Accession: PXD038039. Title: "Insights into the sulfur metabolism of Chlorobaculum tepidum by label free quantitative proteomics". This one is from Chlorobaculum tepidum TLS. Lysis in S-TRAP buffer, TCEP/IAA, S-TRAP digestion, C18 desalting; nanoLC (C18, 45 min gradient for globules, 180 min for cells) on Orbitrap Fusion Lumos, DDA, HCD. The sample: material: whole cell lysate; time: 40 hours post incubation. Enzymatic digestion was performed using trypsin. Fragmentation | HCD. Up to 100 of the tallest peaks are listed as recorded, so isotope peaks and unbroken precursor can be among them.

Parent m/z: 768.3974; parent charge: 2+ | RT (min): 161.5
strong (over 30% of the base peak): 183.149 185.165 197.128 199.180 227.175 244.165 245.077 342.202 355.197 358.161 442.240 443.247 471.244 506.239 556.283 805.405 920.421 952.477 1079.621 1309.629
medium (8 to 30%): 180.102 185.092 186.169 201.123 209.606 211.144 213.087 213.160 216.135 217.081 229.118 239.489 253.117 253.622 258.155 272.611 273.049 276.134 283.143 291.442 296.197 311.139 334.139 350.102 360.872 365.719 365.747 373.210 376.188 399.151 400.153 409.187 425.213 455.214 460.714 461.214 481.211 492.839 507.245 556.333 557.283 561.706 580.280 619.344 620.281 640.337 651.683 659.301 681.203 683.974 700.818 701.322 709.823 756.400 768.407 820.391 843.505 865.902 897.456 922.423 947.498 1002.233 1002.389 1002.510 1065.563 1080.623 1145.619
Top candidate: IIDEIFGEFVEPK
Conf.: strong, 90%
Alternative assignments: none in contention
Theoretical neutral mass: 1534.7919 Da | Precursor mass error: -7.6 ppm | Explained intensity: 35% | Cleavages seen: 8 of 12 | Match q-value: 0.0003 | Protein's organism: Chlorobaculum tepidum | Precursor neutral mass: 1534.780 Da | Stretches of unproven order: G7-E8, F9-V10, P12-K13
Labelled peaks:
199.18	a2
952.48	y8
244.17	y2
1309.63	y11
358.16	int IDE
805.41	y7
227.18	b2
471.24	b4
443.25	a4
355.20	y3-H2O
342.20	b3
334.14	int FGE
1065.56	y9
768.41	p^2
619.34	y5
376.19	int EFV
373.21	y3